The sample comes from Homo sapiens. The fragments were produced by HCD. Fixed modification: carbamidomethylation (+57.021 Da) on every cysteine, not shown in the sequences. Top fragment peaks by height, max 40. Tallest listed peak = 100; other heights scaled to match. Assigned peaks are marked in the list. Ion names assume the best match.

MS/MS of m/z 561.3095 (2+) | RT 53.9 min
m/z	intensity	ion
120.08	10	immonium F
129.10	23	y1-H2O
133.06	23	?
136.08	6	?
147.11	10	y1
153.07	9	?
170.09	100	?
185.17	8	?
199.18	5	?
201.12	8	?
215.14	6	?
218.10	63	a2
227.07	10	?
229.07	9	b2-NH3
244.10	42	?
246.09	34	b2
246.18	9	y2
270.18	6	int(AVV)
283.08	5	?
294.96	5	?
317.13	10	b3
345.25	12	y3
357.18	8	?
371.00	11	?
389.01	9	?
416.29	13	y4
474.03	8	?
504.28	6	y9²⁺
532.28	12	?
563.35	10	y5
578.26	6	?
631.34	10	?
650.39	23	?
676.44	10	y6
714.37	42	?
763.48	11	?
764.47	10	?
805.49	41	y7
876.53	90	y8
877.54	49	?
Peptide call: NMAELFAVVK
Assignment confidence: 99%
Modifications: none; Calculated mass: 1120.5951 Da; Mass error: +8.4 ppm; Cleavages seen: 9 of 9; Taxon: Homo sapiens; Precursor neutral mass: 1120.604 Da; Residues the ladder does not order: none